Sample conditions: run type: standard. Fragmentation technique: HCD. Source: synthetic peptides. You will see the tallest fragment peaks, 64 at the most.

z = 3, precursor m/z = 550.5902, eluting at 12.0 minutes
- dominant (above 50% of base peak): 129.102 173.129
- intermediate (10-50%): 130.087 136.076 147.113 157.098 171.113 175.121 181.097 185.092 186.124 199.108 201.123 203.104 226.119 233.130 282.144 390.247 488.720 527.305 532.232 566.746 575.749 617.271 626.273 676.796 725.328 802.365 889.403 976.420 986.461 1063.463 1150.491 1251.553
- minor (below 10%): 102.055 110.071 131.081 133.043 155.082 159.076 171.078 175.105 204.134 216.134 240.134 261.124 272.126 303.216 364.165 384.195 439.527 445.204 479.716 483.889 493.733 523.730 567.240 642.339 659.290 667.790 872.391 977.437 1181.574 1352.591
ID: SLPTTSSSSC[+57.0215]DHSKR [secure]
Mods: carbamidomethylation on C10; Formula: C64H108N22O27S; Calculated monoisotopic mass: 1648.7475 Da; Mass error: +0.8 ppm; Residues whose order the peaks leave open: S1-L2
Fragment assignments: 110.071 is Imm-H; 133.043 is Imm-C(cam); 171.113 is PT-28 internal; 173.129 is a2; 175.121 is y1; 181.097 is PT-18 internal; 185.092 is TT-18 internal; 199.108 is PT internal; 201.123 is b2; 203.104 is TT internal; 216.134 is SK internal; 303.216 is y2; 390.247 is y3; 445.204 is y7(2+); 479.716 is y8-18(2+); 483.889 is y13(3+); 488.720 is y8(2+); 527.305 is y4; 532.232 is y9(2+); 566.746 is y10-18(2+); 567.240 is y10-17(2+); 575.749 is y10(2+); 617.271 is y11-18(2+); 626.273 is y11(2+); 642.339 is y5; 667.790 is y12-18(2+); 676.796 is y12(2+); 725.328 is y13(2+); 802.365 is y6; 889.403 is y7; 976.420 is y8; 1063.463 is y9; 1150.491 is y10; 1251.553 is y11; 1352.591 is y12